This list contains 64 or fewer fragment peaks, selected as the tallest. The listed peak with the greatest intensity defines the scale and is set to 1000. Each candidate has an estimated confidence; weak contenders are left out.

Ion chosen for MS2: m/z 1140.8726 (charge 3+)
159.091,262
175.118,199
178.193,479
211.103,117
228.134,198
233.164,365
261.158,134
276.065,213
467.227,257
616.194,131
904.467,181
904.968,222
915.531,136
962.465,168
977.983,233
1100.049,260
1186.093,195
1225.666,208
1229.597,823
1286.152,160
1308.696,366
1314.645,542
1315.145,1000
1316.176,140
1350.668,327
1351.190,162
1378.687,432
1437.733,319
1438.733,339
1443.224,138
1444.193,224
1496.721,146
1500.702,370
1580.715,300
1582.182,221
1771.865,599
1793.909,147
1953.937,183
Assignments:
y1 175.12
y11 1308.70
y12 1437.73
y15^2 904.47
y18^2 1100.05
y20^2 1186.09
y21^2 1229.60
y22^2 1286.15
y23^2 1314.65
y25^2 1378.69
y26^2 1443.22
y27^2 1500.70
y28^2 1580.72
b2 261.16
a2 233.16
internal C[+57.0215]D 276.07
y15^2 M+1 904.97
y23^2 M+1 1315.15
y12 M+1 1438.73
Interpretation: FLC[+57.0215]DEGAGISGDYIDRVDEPLSC[+57.0215]SYVLTIR (90%)
Modifications: carbamidomethylation on C3 and carbamidomethylation on C23; Formula: C148H230N38O51S2; Precursor mass error: -1.6 ppm; Explained intensity: 60%; Bonds covered: 13 of 29; Protein match: Protein OS-9 (OS9, Q13438); Residues: 194-223; Species: Homo sapiens; Neutral mass: 3419.596 Da

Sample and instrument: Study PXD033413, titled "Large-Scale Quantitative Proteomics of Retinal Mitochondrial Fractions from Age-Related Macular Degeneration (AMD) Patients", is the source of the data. Sample origin: Homo sapiens. Sample conditions: material: retinal pigment epithelium, organelle-enriched fraction; clinical group: no AMD (Minnesota Grading System stage 1). Proteins were digested with trypsin. The mass spectrometer was Orbitrap Fusion Lumos.